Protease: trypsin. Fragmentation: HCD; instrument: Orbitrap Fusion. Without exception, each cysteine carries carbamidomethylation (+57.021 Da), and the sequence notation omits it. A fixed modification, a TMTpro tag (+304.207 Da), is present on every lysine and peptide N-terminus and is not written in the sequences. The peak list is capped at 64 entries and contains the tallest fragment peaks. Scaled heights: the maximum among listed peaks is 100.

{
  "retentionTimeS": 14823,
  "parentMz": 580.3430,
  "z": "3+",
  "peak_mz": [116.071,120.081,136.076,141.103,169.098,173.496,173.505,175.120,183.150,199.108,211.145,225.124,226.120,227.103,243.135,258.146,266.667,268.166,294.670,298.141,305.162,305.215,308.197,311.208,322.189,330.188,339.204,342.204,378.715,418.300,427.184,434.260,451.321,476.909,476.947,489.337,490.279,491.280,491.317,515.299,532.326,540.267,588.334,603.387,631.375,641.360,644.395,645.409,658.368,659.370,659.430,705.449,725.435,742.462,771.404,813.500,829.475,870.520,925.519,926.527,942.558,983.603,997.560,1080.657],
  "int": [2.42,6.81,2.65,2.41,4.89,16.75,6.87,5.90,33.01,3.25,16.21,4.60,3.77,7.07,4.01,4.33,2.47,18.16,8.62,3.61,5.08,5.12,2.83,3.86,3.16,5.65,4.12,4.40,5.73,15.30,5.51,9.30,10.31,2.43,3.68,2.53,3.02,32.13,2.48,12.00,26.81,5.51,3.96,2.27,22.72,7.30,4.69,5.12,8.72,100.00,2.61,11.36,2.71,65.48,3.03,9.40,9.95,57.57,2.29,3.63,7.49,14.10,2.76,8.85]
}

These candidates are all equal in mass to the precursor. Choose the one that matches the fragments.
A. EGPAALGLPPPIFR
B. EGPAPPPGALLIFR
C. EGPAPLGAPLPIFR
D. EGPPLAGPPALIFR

The answer is EGPAPLGAPLPIFR, option C.

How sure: 99%
Fragment matches: b4 = 659.370, y6 = 742.462, y8 = 870.520, internal-PL-CO = 183.150, b2 = 491.280, y4 = 532.326, a4 = 631.375, internal-PLG = 268.166, internal-PL = 211.145, y9 = 983.603, y4-NH3 = 515.299, y7 = 813.500, b1 = 434.260, y10 = 1080.657, b4-H2O = 641.360, F immonium = 120.081, y1 = 175.120, intact tag = 305.215, y5 = 645.409, y2-NH3 = 305.162, internal-PA = 169.098, internal-APLG = 339.204, b3 = 588.334, internal-GPA = 226.120, b7 = 926.527, y2 = 322.189, internal-PLP = 308.197, b8 = 997.560, y6-NH3 = 725.435, y4 2+ = 266.667, internal-PA-CO = 141.103